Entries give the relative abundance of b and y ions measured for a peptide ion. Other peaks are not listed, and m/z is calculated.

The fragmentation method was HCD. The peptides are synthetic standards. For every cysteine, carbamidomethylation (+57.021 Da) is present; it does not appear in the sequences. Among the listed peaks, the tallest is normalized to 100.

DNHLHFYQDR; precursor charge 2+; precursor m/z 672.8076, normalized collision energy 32
175.119 25 y_1
290.146 3 y_2
367.136 73 b_3
418.204 5 y_3
433.201 6 y_6^2+
480.220 20 b_4
489.743 3 y_7^2+
558.273 17 y_8^2+
581.268 20 y_4
615.294 10 y_9^2+
617.279 8 b_5
728.336 42 y_5
764.347 4 b_6
865.395 100 y_6
927.411 2 b_7
978.479 36 y_7
1115.538 3 y_8
1170.496 2 b_9

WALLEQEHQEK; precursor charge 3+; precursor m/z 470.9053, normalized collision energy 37
147.113 63 y_1
258.124 28 b_2
276.155 16 y_2
371.208 18 b_3
404.214 34 y_3
464.212 16 y_7^2+
520.754 26 y_8^2+
541.273 93 y_4
577.296 10 y_9^2+
613.334 10 b_5
670.315 49 y_5
798.374 47 y_6
927.417 100 y_7
1040.501 55 y_8

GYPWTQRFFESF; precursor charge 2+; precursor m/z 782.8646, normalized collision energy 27
166.086 10 y_1
221.092 4 b_2
253.118 15 y_2
318.145 3 b_3
382.161 2 y_3
529.229 1 y_4
624.296 1 y_9^2+
656.809 2 b_10^2+
672.822 100 y_10^2+
700.325 2 b_11^2+
754.354 2 y_11^2+
832.399 5 y_6
889.432 3 b_7
960.457 8 y_7
1036.500 4 b_8
1061.505 27 y_8
1183.568 6 b_9
1247.584 13 y_9
1312.611 7 b_10
1344.637 18 y_10

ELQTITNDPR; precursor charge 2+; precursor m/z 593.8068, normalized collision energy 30
243.134 4 b_2
272.172 100 y_2
371.193 7 b_3
472.240 7 b_4
501.242 8 y_4
602.289 47 y_5
715.373 18 y_6
816.421 33 y_7
944.480 12 y_8

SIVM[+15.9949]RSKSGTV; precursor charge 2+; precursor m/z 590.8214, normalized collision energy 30
201.123 100 b_2
219.134 30 y_2
276.155 7 y_3
300.192 14 b_3
363.187 10 y_4
409.731 9 b_7^2+
441.229 14 y_8^2+
453.247 35 b_8^2+
481.758 22 b_9^2+
490.763 86 y_9^2+
532.282 67 b_10^2+
547.305 9 y_10^2+
578.314 10 y_6
603.328 10 b_5
690.360 11 b_6
734.416 16 y_7
818.455 61 b_7
881.451 34 y_8
962.509 17 b_9
980.519 58 y_9

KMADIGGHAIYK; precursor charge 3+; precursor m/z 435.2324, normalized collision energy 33
147.113 100 y_1
260.143 9 b_2
310.176 68 y_2
316.182 9 y_5^2+
344.692 12 y_6^2+
373.203 18 y_7^2+
405.700 65 b_8^2+
423.260 21 y_3
429.745 21 y_8^2+
441.219 29 b_9^2+
446.207 35 b_4
487.259 12 y_9^2+
494.297 35 y_4
522.777 6 y_10^2+
631.356 15 y_5
673.334 26 b_7
688.378 21 y_6
745.399 97 y_7
858.483 24 y_8
881.430 9 b_9
973.510 26 y_9
1044.547 12 y_10

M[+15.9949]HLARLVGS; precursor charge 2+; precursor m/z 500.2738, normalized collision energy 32
106.050 4 y_1
163.071 7 y_2
262.140 2 y_3
285.102 33 b_2
313.166 15 b_5^2+
369.708 22 b_6^2+
398.186 10 b_3
419.242 13 b_7^2+
426.756 26 y_8^2+
447.753 7 b_8^2+
469.223 1 b_4
531.325 9 y_5
602.362 56 y_6
625.324 4 b_5
715.446 100 y_7
738.408 7 b_6
837.476 4 b_7
852.505 16 y_8
894.498 2 b_8

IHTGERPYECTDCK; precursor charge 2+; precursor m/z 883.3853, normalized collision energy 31
147.113 6 y_1
251.150 60 b_2
307.143 100 y_2
352.198 14 b_3
422.170 13 y_3
523.218 7 y_4
538.262 6 b_5
683.249 13 y_5
694.363 14 b_6
730.317 11 b_12^2+
758.314 23 y_12^2+
810.333 26 b_13^2+
812.291 7 y_6
826.843 56 y_13^2+
954.479 5 b_8
1072.407 13 y_8
1083.522 17 b_9
1228.509 8 y_9
1344.600 6 b_11
1414.573 14 y_11
1459.627 86 b_12
1515.620 45 y_12

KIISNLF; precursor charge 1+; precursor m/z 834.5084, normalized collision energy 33
242.186 21 b_2
279.170 28 y_2
355.270 100 b_3
442.302 39 b_4
480.245 12 y_4
556.345 48 b_5
593.329 13 y_5
669.429 87 b_6

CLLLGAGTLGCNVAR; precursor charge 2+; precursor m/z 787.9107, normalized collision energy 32
175.119 10 y_1
246.156 4 y_2
274.122 68 b_2
387.206 70 b_3
500.290 2 b_4
557.312 2 b_5
619.298 1 y_5
628.349 2 b_6
676.320 20 y_6
789.404 11 y_7
890.451 8 y_8
947.473 41 y_9
1018.510 26 y_10
1075.531 100 y_11
1188.615 47 y_12
1301.699 22 y_13

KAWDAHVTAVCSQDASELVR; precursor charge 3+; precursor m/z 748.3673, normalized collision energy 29
175.119 88 y_1
355.174 38 b_6^2+
455.233 75 b_8^2+
490.751 88 b_9^2+
540.285 38 b_10^2+
603.346 50 y_5
620.301 25 b_11^2+
674.383 75 y_6
709.342 50 b_6
785.359 25 b_14^2+
789.410 100 y_7
808.410 38 b_7
917.469 38 y_8
980.495 25 b_9
1004.501 88 y_9
1079.563 38 b_10
1164.531 75 y_10

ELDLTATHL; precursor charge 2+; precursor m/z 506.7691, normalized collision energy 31
132.102 29 y_1
243.134 38 b_2
269.161 74 y_2
370.208 38 y_3
441.246 62 y_4
542.293 100 y_5
655.377 26 y_6
770.404 68 y_7

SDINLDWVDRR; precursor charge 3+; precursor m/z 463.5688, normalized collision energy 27
166.114 3 y_2^2+
175.119 4 y_1
203.066 15 b_2
316.150 2 b_3
331.220 13 y_2
366.201 21 y_5^2+
423.714 9 y_6^2+
430.193 2 b_4
480.257 21 y_7^2+
537.278 86 y_8^2+
593.820 100 y_9^2+
651.333 26 y_10^2+

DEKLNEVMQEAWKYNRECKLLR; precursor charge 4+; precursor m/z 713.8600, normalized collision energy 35
175.119 100 y_1
187.090 2 b_3^2+
245.077 20 b_2
288.203 12 y_2
345.210 2 y_5^2+
365.174 11 b_6^2+
373.172 10 b_3
401.287 3 y_3
414.709 3 b_7^2+
486.256 26 b_4
487.782 5 y_7^2+
522.617 7 y_11^3+
529.382 4 y_4
544.803 12 y_8^2+
546.296 16 y_12^3+
589.310 5 y_13^3+
600.299 13 b_5
626.335 94 y_9^2+
631.997 14 y_14^3+
675.677 23 y_15^3+
689.413 9 y_5
690.382 87 y_10^2+
708.700 18 y_16^3+
729.341 40 b_6
751.714 6 y_17^3+
783.422 85 y_11^2+
789.728 11 y_18^3+
818.455 8 y_6
818.941 90 y_12^2+
827.423 11 y_19^3+
828.410 26 b_7
870.121 11 y_20^3+
883.462 82 y_13^2+
947.491 72 y_14^2+
959.450 8 b_8
1013.011 79 y_15^2+
1062.546 18 y_16^2+
1127.067 9 y_17^2+
1184.089 7 y_18^2+